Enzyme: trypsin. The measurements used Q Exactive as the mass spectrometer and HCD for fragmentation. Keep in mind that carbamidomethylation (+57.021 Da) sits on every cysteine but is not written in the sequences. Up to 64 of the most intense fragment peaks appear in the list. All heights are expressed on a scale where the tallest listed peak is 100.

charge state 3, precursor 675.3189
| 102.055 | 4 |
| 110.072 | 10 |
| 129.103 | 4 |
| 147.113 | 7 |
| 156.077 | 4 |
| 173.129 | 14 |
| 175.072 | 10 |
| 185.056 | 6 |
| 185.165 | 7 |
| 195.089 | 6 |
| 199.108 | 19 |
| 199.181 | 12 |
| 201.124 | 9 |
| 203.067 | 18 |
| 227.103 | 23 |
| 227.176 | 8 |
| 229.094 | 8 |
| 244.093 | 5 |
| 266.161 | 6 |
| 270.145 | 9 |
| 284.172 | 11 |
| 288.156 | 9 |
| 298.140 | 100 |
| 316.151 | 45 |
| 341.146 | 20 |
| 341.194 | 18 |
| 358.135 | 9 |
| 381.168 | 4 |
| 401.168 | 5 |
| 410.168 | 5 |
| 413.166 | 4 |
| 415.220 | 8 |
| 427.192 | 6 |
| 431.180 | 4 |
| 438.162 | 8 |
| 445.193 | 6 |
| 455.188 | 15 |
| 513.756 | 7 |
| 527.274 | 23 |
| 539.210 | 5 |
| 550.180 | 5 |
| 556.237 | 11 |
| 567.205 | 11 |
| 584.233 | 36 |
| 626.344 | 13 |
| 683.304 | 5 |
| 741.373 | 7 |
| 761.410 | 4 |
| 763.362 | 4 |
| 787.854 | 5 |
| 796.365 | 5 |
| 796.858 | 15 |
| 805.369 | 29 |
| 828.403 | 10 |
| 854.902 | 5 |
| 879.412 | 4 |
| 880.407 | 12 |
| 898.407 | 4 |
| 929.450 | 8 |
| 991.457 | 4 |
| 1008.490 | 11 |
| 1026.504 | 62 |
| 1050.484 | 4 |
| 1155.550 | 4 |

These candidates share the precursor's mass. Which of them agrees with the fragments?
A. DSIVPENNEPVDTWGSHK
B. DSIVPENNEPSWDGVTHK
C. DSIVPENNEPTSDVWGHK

C, that is, DSIVPENNEPTSDVWGHK. Matches (b and y ions) = 11 for A, 11 for B and 16 for C.

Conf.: 99%
Fragment matches: 298.140: b3-H2O+; 1026.504: y9+; 316.151: b3+; 584.233: int(PENNE); 805.369: y14++; 227.103: int(PE); 527.274: y4+; 341.146: int(PEN); 199.108: int(PT); 341.194: y3+; 203.067: b2+; 455.188: int(PENN); 796.858: y14-NH3++; 173.129: int(SI-CO); 626.344: y5+; 284.172: y2+; 1008.490: y9-H2O+; 110.072: imm(H); 828.403: y7+; 175.072: a2+; 201.124: int(SI); 358.135: int(ENN); 288.156: a3+; 229.094: int(NN); 415.220: b4+; 929.450: y8+; 741.373: y6+; 147.113: y1+; 513.756: y9++; 195.089: int(GH); 266.161: y2-H2O+; 185.056: b2-H2O+; 796.365: y14-H2O++; 854.902: y15++; 244.093: int(EN); 401.168: int(PTSD); 129.103: y1-H2O+; 1155.550: y10+; 381.168: int(WGH); 102.055: imm(E)